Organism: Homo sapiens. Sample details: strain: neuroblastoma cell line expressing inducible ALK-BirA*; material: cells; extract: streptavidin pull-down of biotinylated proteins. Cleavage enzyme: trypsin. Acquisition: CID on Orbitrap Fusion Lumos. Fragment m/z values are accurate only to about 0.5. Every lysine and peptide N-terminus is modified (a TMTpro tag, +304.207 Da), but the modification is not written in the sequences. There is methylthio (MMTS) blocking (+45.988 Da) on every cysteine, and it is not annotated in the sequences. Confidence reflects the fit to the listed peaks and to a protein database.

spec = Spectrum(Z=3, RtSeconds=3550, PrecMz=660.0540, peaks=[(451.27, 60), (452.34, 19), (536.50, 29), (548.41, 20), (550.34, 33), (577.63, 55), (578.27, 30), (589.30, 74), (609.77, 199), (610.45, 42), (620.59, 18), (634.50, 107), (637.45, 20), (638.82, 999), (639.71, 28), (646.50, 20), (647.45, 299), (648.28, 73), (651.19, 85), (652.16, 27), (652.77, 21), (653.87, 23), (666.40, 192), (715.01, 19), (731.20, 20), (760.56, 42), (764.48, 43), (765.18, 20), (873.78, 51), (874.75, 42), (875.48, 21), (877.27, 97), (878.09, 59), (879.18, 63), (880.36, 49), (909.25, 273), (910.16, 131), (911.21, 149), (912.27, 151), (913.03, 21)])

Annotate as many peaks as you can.
451.27 = y1+; 452.34 = y1+ 13C; 536.50 = b5++; 550.34 = y2+; 609.77 = b6++; 647.45 = y3+; 648.28 = y3+ 13C; 666.40 = b7++; 760.56 = y4+; 764.48 = b9++

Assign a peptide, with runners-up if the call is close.
KGGCAM(ox)LPVK, high, 99%

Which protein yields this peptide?
ALK tyrosine kinase receptor (ALK, Q9UM73), residues 1285 to 1294.

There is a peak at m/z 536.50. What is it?
Peak at m/z 536.50, assigned b5++: the first 5 residues (KGGCA), charge 2+.